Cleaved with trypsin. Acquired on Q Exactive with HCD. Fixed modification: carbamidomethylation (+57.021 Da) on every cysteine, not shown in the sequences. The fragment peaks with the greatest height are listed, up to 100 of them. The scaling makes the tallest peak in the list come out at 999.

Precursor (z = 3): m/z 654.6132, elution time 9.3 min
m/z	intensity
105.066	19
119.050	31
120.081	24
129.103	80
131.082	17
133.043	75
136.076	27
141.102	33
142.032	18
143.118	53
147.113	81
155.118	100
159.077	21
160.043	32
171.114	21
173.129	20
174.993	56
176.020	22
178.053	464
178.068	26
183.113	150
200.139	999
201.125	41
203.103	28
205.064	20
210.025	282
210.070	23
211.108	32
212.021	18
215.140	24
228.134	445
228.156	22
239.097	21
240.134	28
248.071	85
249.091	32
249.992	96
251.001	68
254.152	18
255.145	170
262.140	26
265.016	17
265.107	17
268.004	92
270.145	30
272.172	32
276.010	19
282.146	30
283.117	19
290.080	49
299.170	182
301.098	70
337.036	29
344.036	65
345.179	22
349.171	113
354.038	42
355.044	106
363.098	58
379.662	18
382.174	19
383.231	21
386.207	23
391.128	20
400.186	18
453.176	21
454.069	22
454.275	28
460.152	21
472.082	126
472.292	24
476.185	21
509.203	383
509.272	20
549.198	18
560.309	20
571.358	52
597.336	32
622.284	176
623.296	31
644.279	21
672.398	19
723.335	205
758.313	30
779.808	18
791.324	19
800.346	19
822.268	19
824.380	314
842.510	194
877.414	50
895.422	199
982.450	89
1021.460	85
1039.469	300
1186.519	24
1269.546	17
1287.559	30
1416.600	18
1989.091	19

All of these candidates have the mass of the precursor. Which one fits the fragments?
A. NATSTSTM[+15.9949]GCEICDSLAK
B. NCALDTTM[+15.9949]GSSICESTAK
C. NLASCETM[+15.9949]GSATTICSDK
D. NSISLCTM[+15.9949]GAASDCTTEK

NLASCETM[+15.9949]GSATTICSDK, choice C. b and y ions matched in the spectrum: 1 for A, 7 for B, 17 for C and 1 for D.

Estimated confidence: very strong
Identified fragments: y1 +K at 147.11, y2 +D at 262.14, y3 +S at 349.17, y4 +C at 509.20, y5 +I at 622.28, y6 +T at 723.34, y7 +T at 824.38, y8 +A at 895.42, y9 +S at 982.45, y10 +G at 1039.47, y11 +M[+15.9949] at 1186.52, y12 +T at 1287.56, y12++ at 644.28, y13 +E at 1416.60, b2 +NL at 228.13, b3 +A at 299.17, b4 +S at 386.21, y1-H2O at 129.10, y8-H2O at 877.41, y10-H2O at 1021.46, y12-H2O at 1269.55, y14-H2O++ at 779.81, b2-NH3 at 211.11, b3-NH3 at 282.15, b7-H2O at 758.31, a2 at 200.14, int(AS-CO) at 131.08, int(AS) at 159.08, int(TT) at 203.10, int(M[+15.9949]G) at 205.06, int(TI) at 215.14, int(SC) at 248.07, int(TM[+15.9949]) at 249.09, int(CE) at 290.08, int(CSD) at 363.10, int(CET) at 391.13, C(cam) immonium at 133.04